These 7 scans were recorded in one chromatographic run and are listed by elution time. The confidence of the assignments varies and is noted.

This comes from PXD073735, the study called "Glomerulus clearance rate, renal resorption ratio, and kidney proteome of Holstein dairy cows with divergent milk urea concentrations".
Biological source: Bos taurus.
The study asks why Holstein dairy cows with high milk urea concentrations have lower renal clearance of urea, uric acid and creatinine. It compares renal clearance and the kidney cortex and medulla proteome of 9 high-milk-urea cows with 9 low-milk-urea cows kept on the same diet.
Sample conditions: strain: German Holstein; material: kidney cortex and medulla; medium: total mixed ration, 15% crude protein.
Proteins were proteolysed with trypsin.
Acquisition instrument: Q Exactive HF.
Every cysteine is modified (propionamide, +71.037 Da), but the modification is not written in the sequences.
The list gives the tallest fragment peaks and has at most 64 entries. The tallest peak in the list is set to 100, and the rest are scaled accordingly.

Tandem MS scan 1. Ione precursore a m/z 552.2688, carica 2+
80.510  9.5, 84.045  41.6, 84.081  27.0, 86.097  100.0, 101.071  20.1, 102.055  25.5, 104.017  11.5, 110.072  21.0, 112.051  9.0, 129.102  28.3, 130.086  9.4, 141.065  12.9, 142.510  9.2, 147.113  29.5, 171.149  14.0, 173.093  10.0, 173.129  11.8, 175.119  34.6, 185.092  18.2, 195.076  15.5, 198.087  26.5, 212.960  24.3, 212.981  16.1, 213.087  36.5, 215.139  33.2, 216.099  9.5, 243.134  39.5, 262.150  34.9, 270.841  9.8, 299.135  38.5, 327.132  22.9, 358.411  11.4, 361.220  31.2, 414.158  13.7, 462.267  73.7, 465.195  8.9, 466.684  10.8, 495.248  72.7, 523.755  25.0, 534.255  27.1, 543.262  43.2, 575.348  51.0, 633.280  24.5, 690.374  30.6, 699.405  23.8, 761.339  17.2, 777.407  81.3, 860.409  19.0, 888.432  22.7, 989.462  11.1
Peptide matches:
- GGTE(-h2o)SDLTVSR - probable
PTMs: dehydration on E4 | Formula: C44H74N14O19 | Mass error: -2.2 ppm | Explained intensity: 60% | Protein's organism: Bos taurus | Measured neutral mass: 1102.523 Da
Ions assigned: 86.097 = imm. L/I; 175.119 = y1; 185.092 = int. TE(-h2o)-CO; 195.076 = int. TE(-h2o)-H2O; 198.087 = b3-H2O; 213.087 = int. TE(-h2o); 215.139 = int. LT; 216.099 = b3; 262.150 = y2; 299.135 = a4; 327.132 = b4; 361.220 = y3; 414.158 = b5; 462.267 = y4; 495.248 = y9++; 523.755 = y10++; 543.262 = precursor-H2O++; 575.348 = y5; 690.374 = y6; 777.407 = y7; 888.432 = y8

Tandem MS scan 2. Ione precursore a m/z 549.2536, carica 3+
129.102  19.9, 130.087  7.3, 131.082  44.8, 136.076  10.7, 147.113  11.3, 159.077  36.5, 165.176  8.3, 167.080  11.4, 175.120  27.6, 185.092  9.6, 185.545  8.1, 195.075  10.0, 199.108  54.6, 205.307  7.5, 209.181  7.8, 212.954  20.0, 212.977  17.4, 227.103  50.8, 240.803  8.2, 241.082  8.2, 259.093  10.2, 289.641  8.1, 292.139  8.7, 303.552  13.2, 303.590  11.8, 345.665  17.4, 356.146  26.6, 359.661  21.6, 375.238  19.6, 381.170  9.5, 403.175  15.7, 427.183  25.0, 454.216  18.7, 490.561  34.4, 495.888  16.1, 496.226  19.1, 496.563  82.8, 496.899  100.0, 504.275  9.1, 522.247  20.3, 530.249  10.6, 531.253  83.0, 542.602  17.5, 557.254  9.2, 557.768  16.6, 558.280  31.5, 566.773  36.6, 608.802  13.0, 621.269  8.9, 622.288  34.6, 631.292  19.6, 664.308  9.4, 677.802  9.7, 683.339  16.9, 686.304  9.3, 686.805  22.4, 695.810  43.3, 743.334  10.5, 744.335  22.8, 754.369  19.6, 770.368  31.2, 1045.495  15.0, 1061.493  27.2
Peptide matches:
- ASPEEAPGH(ox)SYESLR - unlikely
- ASPEEAP(ox)GHSYESLR - unlikely
Measured neutral mass: 1644.739 Da
Ions assigned under the best match: 131.082 = a2; 136.076 = imm. Y; 159.077 = b2; 175.120 = y1; 356.146 = int. PEE; 375.238 = y3; 427.183 = int. PEEA; 454.216 = y7++; 496.563 = y13+++; 496.899 = y13+++ isotope; 504.275 = y4; 522.247 = y9-H2O++; 531.253 = y9++; 557.768 = y10-H2O++; 566.773 = y10++; 622.288 = y11-H2O++; 631.292 = y11++; 686.805 = y12-H2O++; 695.810 = y12++; 744.335 = y13++; 754.369 = y6; 1061.493 = y9

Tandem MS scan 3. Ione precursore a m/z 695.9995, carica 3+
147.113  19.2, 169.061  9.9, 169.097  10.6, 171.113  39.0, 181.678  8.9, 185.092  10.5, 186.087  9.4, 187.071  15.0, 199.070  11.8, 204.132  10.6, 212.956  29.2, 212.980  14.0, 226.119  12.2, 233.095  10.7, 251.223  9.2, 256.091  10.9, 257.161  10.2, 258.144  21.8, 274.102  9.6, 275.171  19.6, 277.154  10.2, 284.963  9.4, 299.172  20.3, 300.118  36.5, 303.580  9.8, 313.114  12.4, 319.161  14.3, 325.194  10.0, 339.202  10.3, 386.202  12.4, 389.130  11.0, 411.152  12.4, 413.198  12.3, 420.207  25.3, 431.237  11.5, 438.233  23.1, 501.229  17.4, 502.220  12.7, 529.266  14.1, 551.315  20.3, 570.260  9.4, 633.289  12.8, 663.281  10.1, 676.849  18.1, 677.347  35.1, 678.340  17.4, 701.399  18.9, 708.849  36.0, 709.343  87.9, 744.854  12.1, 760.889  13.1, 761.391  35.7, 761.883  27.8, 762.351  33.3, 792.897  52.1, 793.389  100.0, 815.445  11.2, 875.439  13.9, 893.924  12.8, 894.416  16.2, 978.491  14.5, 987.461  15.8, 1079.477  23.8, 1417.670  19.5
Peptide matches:
- LGQSDPAPLQHQ(deam)M(ox)DIYQK - probable
PTMs: deamidation on Q12 and oxidation on M13 | Formula: C90H140N24O31S | Mass error: -3.4 ppm | Explained intensity: 47% | Protein's organism: Bos taurus | Measured neutral mass: 2084.977 Da
Ions assigned: 147.113 = y1; 171.113 = b2; 257.161 = y2-H2O; 258.144 = y2-NH3; 275.171 = y2; 299.172 = b3; 300.118 = int. SDP; 339.202 = int. PLQ; 386.202 = b4; 438.233 = y3; 501.229 = b5; 551.315 = y4; 677.347 = y11-CH4SO++; 709.343 = y11++; 744.854 = y12++; 761.391 = y13-CH4SO++; 793.389 = y13++; 894.416 = y15++; 1079.477 = y8; 1417.670 = y11

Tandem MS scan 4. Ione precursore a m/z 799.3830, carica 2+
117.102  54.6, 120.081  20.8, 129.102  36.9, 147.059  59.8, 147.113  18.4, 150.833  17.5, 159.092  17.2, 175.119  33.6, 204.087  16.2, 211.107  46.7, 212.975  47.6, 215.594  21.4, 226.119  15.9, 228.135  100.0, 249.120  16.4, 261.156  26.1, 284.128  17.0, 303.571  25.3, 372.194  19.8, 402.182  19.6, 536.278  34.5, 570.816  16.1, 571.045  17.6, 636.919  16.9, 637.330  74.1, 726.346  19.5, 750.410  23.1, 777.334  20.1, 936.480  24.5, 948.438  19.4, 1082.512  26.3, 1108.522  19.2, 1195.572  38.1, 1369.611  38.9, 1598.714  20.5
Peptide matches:
- VQCSGDWITFQNK selected as M+1 - confident
PTMs: only the fixed ones | Formula: C70H105N19O22S | Explained intensity: 54% | Measured neutral mass: 1596.751 Da (M+1 peak)
Ions assigned: 120.081 = imm. F; 129.102 = y1-H2O; 147.113 = y1; 159.092 = imm. W; 211.107 = b2-NH3; 228.135 = b2; 261.156 = y2; 372.194 = y3-NH3; 402.182 = b3; 536.278 = y4; 637.330 = y5; 750.410 = y6; 936.480 = y7; 1108.522 = y9; 1195.572 = y10; 1369.611 = y11

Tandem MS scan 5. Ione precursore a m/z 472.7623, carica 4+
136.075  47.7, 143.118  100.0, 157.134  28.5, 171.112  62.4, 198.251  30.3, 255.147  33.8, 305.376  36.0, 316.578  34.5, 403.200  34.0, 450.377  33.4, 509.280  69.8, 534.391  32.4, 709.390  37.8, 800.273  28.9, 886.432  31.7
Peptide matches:
- GLVAIPM(ox)SVFFSLPHQK selected as M+1 - possible
Measured neutral mass: 1887.020 Da (M+1 peak)
Ions assigned: 143.118 = a2; 171.112 = b2; 255.147 = y4++; 509.280 = y4; 709.390 = y6

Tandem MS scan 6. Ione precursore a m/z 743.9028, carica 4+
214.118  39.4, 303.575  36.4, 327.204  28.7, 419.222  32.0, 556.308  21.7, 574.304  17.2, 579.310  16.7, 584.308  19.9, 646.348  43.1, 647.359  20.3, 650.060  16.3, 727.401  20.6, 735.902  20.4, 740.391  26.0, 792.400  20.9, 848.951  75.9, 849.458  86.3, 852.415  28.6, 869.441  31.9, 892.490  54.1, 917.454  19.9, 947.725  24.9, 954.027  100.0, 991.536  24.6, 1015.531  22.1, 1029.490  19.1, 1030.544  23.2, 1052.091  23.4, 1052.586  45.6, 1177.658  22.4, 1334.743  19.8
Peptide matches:
- NVLGAEVGEPVPLPEHGVSVVFVNLGNTK selected as M+1 - probable
PTMs: none | Formula: C134H215N35O41 | Explained intensity: 72% | Protein's organism: Bos taurus | Measured neutral mass: 2971.582 Da (M+1 peak)
Ions assigned: 214.118 = b2; 327.204 = b3; 419.222 = y4; 556.308 = a6; 584.308 = b6; 646.348 = y6; 727.401 = y7-H2O; 735.902 = y14++; 740.391 = b8; 848.951 = y16++; 849.458 = y16++ isotope; 852.415 = b9-NH3; 869.441 = b9; 892.490 = y8; 954.027 = y18++; 1052.091 = y20++; 1052.586 = y20++ isotope; 1177.658 = y11

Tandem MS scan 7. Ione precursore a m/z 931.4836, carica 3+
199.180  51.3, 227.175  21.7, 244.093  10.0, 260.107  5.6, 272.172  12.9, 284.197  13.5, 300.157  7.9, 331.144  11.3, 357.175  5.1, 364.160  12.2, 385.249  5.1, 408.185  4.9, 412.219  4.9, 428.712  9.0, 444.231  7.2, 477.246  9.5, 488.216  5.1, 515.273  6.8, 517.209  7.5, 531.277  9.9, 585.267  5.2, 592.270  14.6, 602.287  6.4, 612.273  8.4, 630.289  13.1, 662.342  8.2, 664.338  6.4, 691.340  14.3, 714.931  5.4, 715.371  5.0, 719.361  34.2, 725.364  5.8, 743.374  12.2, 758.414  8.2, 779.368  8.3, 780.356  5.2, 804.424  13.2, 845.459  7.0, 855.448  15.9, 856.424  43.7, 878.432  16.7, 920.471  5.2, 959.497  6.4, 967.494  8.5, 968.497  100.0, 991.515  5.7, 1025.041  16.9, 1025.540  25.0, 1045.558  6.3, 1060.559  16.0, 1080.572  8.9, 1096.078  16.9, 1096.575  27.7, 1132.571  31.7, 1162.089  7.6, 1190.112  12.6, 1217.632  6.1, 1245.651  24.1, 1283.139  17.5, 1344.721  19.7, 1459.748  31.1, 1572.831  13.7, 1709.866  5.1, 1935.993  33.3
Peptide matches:
- ILGEGMAAIPEHIDVIYLHGFGWPR selected as M+1 - confident
PTMs: none | Formula: C131H195N33O33S | Explained intensity: 63% | Protein's organism: Bos taurus | Measured neutral mass: 2791.429 Da (M+1 peak)
Ions assigned: 199.180 = a2; 227.175 = b2; 244.093 = int. GEG; 260.107 = int. GMA; 272.172 = y2; 284.197 = b3; 300.157 = int. LGE; 331.144 = int. GMAA; 357.175 = int. LGEG; 364.160 = int. PEH; 428.712 = y7++; 477.246 = int. IPEH; 515.273 = y4; 592.270 = int. PEHID; 662.342 = y5; 691.340 = int. PEHIDV; 719.361 = y6; 725.364 = b8-H2O; 743.374 = b8; 855.448 = y14++; 856.424 = y7; 1025.041 = y17++; 1025.540 = y17++ isotope; 1060.559 = y18++; 1096.078 = y19++; 1096.575 = y19++ isotope; 1132.571 = y9; 1190.112 = y21++; 1245.651 = y10; 1283.139 = y23++; 1344.721 = y11; 1459.748 = y12; 1572.831 = y13